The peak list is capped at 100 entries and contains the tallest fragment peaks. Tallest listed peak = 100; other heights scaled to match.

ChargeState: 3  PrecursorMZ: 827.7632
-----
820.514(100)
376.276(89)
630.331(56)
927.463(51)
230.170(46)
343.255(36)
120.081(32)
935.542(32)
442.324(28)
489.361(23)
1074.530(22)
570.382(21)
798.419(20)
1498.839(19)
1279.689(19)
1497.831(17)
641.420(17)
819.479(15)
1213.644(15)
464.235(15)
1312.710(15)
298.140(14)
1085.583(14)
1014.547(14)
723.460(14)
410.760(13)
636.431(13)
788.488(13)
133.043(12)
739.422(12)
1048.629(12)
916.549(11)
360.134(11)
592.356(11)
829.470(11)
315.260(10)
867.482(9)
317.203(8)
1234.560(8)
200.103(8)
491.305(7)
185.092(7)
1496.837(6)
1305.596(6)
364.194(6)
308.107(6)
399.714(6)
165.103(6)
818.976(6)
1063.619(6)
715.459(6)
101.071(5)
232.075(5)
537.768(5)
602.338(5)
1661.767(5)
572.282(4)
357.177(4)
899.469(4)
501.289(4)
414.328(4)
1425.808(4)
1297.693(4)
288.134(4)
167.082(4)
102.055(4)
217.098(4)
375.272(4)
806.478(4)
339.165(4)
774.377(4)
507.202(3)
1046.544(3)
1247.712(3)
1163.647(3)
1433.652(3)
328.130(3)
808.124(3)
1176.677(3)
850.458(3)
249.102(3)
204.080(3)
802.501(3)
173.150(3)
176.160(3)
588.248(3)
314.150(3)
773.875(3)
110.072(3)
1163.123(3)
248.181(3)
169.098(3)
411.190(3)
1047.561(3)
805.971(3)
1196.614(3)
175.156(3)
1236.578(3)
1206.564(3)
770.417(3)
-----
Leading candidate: (+229.16)-SPSEPAEFC(+57.02)AQLDPSFIK(+229.16) (almost certain, 99%)
Modifications: a TMT 6/10/11-plex tag on the N-terminus, carbamidomethylation on C9 and a TMT 6/10/11-plex tag on K18; Calculated mass: 2480.2663 Da; Precursor mass error: +0.6 ppm; Explained intensity: 59%; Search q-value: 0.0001; Species: Rattus norvegicus; Precursor neutral mass: 2480.268 Da
Fragment assignments: 376.276 -> y1 +K(+229.16) | 489.361 -> y2 +I | 636.431 -> y3 +F | 723.460 -> y4 +S | 820.514 -> y5 +P | 410.760 -> y5++ | 935.542 -> y6 +D | 1048.629 -> y7 +L | 1176.677 -> y8 +Q | 1247.712 -> y9 +A | 317.203 -> b1 +(+229.16)-S | 501.289 -> b3 +PS | 630.331 -> b4 +E | 798.419 -> b6 +PA | 927.463 -> b7 +E | 1074.530 -> b8 +F | 1234.560 -> b9 +C(+57.02) | 1305.596 -> b10 +A | 1433.652 -> b11 +Q | 1661.767 -> b13 +LD | 802.501 -> y5-H2O | 602.338 -> a4 | 899.469 -> a7 | 1206.564 -> a9 | 167.082 -> internal-PS-H2O | 169.098 -> internal-PA | 185.092 -> internal-PS | 200.103 -> internal-AQ | 204.080 -> internal-C(+57.02)A-CO | 232.075 -> internal-C(+57.02)A | 298.140 -> internal-EPA | 308.107 -> internal-FC(+57.02) | 357.177 -> internal-QLD | 360.134 -> internal-C(+57.02)AQ | 411.190 -> internal-PSEP | 507.202 -> internal-FC(+57.02)AQ | 101.071 -> imm. Q | 102.055 -> imm. E | 120.081 -> imm. F | 133.043 -> imm. C(cam) | 230.170 -> tag ion

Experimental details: The origin of the sample is Rattus norvegicus. Experimental condition: material: adenohypophysis; multiplexed conditions: negative control and GnRH (gonadorelin) treated. The digestion used trypsin. Acquisition details: instrument Q Exactive HF, fragmentation HCD.